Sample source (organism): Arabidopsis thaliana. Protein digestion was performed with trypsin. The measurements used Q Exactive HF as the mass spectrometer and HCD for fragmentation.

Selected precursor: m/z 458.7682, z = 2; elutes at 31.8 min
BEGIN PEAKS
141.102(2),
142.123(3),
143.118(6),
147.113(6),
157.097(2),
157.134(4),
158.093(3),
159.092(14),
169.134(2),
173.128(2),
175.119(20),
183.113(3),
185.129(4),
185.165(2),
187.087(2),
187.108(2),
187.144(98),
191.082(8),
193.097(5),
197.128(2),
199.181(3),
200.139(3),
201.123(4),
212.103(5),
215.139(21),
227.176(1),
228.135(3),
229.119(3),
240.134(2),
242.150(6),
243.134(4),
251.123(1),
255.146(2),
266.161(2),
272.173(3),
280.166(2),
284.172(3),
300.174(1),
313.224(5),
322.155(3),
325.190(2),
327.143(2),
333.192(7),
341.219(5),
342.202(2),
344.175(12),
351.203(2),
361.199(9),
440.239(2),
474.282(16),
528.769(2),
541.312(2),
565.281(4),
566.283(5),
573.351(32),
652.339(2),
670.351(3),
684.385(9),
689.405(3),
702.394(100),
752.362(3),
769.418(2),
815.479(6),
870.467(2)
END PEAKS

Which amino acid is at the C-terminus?
Residue: arginine (R).

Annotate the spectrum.
  158.093 y1-NH3
  159.092 W immonium
  175.119 y1
  187.144 a2
  197.128 b2-H2O
  201.123 int(EV-CO)
  215.139 b2
  229.119 int(EV)
  243.134 int(LE)
  300.174 int(IW)
  342.202 int(LEV)
  344.175 y2-NH3
  361.199 y2
  474.282 y3
  573.351 y4
  684.385 y5-H2O
  702.394 y5
  815.479 y6

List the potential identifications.
TLEVIWR
Reliability: secure

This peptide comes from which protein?
Probable alpha-mannosidase At5g13980 (At5g13980, Q8LPJ3), residues 207 to 213 (shared; other genes: 4).